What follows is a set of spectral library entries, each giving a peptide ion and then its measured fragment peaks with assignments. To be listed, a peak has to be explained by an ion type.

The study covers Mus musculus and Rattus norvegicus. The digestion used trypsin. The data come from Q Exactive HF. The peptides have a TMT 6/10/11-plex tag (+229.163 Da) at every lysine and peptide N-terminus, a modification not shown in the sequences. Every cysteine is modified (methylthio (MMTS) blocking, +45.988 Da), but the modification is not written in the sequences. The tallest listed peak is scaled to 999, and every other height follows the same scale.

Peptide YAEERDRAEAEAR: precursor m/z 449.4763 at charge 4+
112.086 256 immonium R-17
136.075 631 immonium Y
158.091 311 y1-17
173.091 134 AE-28 internal
175.118 686 y1
201.085 197 AE internal
229.128 146 y2-17
230.168 999 cleaved tag
246.154 641 y2
365.236 195 a1
375.195 104 y3
393.230 412 b1
401.531 694 y10(3+)
401.709 313 y7(2+)
439.729 115 b5(2+)
446.233 253 y4
459.222 168 y8(2+)
464.267 347 b2
497.242 291 b6(2+)
517.249 140 b11(3+)
557.263 122 y5-18
565.312 139 a3
566.779 99 b7-17(2+)
575.275 94 y5
593.312 541 b3
646.311 156 y6
Est. probability: 99%

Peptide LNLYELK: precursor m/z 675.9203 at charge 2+
136.075 98 immonium Y
200.138 89 NL-28 internal
228.133 53 NL internal
230.169 999 cleaved tag
293.111 16 YE internal
315.257 196 a1
343.252 292 b1
376.273 189 y1
429.300 76 a2
457.294 336 b2
489.357 142 y2
542.383 103 a3
570.378 156 b3
618.399 120 y3
666.913 35 precursor-18(2+)
667.407 130 precursor-17(2+)
705.446 28 a4
733.441 100 b4
781.462 139 y4
862.483 132 b5
894.545 63 y5
975.566 91 b6
1008.587 176 y6
Est. probability: 99%

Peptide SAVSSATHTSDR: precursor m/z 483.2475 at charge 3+
110.071 999 immonium H
112.086 52 immonium R-17
158.091 90 y1-17
175.118 411 y1
230.169 533 cleaved tag
239.112 105 TH internal
289.206 75 a1
299.138 77 y5-18(2+)
308.143 214 y5(2+)
317.200 338 b1
358.671 70 y6(2+)
360.242 100 a2
377.175 232 y3
388.237 673 b2
477.243 246 precursor-18(3+)
478.222 430 y4
487.305 477 b3
556.328 70 b4-18
574.336 246 b4
615.280 251 y5
643.356 115 b5-18
661.368 209 b5
716.328 121 y6
732.403 272 b6
833.446 92 b7
Est. probability: 99%

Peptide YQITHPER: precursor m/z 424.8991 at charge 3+
110.071 999 immonium H
112.086 35 immonium R-17
136.075 67 immonium Y
158.091 183 y1-17
175.118 747 y1
199.106 160 PE-28 internal
227.101 62 PE internal
230.169 668 cleaved tag
269.638 34 y4(2+)
287.134 41 y2-17
304.160 61 y2
365.237 205 a1
384.185 47 y3-17
393.230 401 b1
401.211 839 y3
493.295 170 a2
521.288 853 b2
538.270 229 y4
606.377 125 a3
634.372 184 b3
639.315 188 y5
717.410 128 b4-18
735.421 236 b4
Est. probability: 99%

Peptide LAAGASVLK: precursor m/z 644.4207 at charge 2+
230.169 999 cleaved tag
315.257 195 a1
343.252 376 b1
376.273 251 y1
386.294 21 a2
414.290 201 b2
457.330 22 a3
485.326 107 b3
489.356 75 y2
542.347 81 b4
585.390 23 a5
613.385 82 b5
675.455 24 y4
700.417 31 b6
799.484 27 b7
803.516 79 y6
874.553 80 y7
945.590 133 y8
Est. probability: 99%

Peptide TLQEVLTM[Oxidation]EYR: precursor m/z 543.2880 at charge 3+
136.075 233 immonium Y
158.092 128 y1-17
175.118 412 y1
230.169 554 cleaved tag
303.221 194 a1
321.154 64 y2-17
331.215 541 b1
338.181 311 y2
416.304 131 a2
444.298 548 b2
550.260 62 y4-64
572.357 528 b3
614.257 63 y4
651.304 249 y5-64
673.404 170 a4
701.399 999 b4
715.302 277 y5
764.390 257 y6-64
800.464 232 b5
828.387 170 y6
Est. probability: 99%